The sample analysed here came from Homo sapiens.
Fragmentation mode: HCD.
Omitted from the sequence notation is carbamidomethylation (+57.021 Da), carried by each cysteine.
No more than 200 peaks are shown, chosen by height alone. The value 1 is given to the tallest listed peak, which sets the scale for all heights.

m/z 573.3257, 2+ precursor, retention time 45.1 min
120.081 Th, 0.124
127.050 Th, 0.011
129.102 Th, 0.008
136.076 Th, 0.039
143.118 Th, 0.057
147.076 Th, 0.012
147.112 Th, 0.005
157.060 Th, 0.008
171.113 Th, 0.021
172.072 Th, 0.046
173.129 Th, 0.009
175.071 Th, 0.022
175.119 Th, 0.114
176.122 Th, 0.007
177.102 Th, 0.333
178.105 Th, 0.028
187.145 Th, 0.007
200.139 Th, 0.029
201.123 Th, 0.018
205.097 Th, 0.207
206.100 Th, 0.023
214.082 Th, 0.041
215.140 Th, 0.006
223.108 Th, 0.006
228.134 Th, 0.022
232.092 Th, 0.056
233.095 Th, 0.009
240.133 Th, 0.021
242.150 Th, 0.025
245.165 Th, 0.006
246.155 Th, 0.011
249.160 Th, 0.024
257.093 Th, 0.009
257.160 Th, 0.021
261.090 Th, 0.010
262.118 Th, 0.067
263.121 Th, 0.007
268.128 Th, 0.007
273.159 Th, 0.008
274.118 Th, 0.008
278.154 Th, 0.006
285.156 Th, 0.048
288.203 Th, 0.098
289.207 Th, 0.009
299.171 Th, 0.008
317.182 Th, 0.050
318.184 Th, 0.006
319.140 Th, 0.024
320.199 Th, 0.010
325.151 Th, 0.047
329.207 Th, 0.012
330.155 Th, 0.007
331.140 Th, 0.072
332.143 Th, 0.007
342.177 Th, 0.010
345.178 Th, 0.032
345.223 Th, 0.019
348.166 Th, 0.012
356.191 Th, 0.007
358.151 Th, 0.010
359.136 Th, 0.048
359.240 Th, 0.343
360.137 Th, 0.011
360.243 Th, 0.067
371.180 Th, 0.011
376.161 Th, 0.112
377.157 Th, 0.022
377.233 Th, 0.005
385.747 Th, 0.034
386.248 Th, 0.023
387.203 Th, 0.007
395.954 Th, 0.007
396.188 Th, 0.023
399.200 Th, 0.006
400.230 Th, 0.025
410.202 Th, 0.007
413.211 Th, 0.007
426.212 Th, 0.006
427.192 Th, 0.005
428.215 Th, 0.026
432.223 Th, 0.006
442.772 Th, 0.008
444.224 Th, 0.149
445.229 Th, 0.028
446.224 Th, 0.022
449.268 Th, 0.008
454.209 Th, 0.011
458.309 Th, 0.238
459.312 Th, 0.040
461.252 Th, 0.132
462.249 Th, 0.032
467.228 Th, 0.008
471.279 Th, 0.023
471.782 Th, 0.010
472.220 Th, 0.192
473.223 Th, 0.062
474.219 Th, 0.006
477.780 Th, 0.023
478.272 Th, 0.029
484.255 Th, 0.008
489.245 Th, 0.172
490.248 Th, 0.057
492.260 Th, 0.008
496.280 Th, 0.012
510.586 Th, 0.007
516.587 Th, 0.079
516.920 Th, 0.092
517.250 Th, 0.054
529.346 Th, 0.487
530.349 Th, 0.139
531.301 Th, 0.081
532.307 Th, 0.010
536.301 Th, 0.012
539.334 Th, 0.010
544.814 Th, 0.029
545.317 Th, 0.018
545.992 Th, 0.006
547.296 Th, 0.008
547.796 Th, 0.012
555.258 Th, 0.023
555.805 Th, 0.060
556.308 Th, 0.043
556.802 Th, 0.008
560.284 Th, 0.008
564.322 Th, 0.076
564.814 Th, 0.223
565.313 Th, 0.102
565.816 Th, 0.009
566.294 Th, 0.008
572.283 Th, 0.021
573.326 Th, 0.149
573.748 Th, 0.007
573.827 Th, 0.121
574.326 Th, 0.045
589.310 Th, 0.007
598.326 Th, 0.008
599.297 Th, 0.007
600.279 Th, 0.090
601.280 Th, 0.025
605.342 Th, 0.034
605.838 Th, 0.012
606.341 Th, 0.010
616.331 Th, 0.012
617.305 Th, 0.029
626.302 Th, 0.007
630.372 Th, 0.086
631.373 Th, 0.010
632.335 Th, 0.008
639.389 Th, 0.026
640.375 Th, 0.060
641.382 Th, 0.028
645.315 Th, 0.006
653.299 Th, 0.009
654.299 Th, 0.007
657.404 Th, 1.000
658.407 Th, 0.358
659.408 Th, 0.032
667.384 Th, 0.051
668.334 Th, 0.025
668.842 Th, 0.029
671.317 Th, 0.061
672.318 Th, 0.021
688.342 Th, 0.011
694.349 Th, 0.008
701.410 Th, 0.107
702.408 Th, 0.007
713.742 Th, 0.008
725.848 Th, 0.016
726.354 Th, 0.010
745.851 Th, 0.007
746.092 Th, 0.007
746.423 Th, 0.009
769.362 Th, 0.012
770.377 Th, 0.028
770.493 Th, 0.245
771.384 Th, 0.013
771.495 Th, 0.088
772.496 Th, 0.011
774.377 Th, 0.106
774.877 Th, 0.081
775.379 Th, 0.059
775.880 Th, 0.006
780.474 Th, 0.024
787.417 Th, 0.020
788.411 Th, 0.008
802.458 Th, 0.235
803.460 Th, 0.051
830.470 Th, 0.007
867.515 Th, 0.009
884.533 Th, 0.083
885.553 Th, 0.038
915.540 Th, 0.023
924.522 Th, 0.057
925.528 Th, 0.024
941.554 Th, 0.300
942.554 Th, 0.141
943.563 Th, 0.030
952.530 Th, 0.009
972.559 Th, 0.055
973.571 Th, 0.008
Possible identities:
  GFGNIQAVALR (very strong, 99%)
Modifications: none
Calculated monoisotopic mass: 1144.6353 Da
Share of listed intensity explained: 71%
Bond coverage: 10 of 10
Residues whose order the peaks leave open: none
Interpreted peaks:
657.404 → y_6
529.346 → y_5
658.407 → y_6 M+1
359.240 → y_3
177.102 → a_2
941.554 → y_9
770.493 → y_7
458.309 → y_4
564.814 → precursor-NH3(2+)
205.097 → b_2
472.220 → b_5-NH3
489.245 → b_5
573.326 → precursor(2+)
942.554 → y_9 M+1
530.349 → y_5 M+1
461.252 → a_5
120.081 → imm F
573.827 → precursor(2+) M+1
175.119 → y_1
376.161 → b_4
565.313 → precursor-NH3(2+) M+1
288.203 → y_2
600.279 → b_6-NH3
771.495 → y_7 M+1
884.533 → y_8
564.322 → precursor-H2O(2+)
262.118 → b_3
360.243 → y_3 M+1
473.223 → b_5-NH3 M+1
671.317 → b_7-NH3
640.375 → y_6-NH3
924.522 → y_9-NH3
143.118 → internal-AV-CO
490.248 → b_5 M+1
359.136 → b_4-NH3
285.156 → internal-GNI
172.072 → internal-GN
574.326 → precursor(2+) M+2
459.312 → y_4 M+1
385.747 → y_7(2+)
659.408 → y_6 M+2
943.563 → y_9 M+2
617.305 → b_6
200.139 → internal-NI-CO
544.814 → y_10(2+)
641.382 → y_6-NH3 M+1
770.377 → b_8-NH3
178.105 → a_2 M+1
601.280 → b_6-NH3 M+1
242.150 → internal-IQ
319.140 → internal-FGN
925.528 → y_9-NH3 M+1
206.100 → b_2 M+1
386.248 → y_7(2+) M+1
471.279 → y_9(2+)
228.134 → internal-NI
171.113 → internal-AV
672.318 → b_7-NH3 M+1
787.417 → b_8
545.317 → y_10(2+) M+1
771.384 → b_8-NH3 M+1
348.166 → a_4
536.301 → y_10-NH3(2+)
329.207 → y_6(2+)
688.342 → b_7
772.496 → y_7 M+2
360.137 → b_4-NH3 M+1
471.782 → y_9(2+) M+1
358.151 → b_4-H2O
565.816 → precursor-NH3(2+) M+2
289.207 → y_2 M+1
299.171 → internal-QAV
442.772 → y_8(2+)
356.191 → internal-NIQ
263.121 → b_3 M+1
176.122 → y_1 M+1
599.297 → b_6-H2O
589.310 → a_6
432.223 → internal-FGNI
377.233 → y_7-NH3(2+)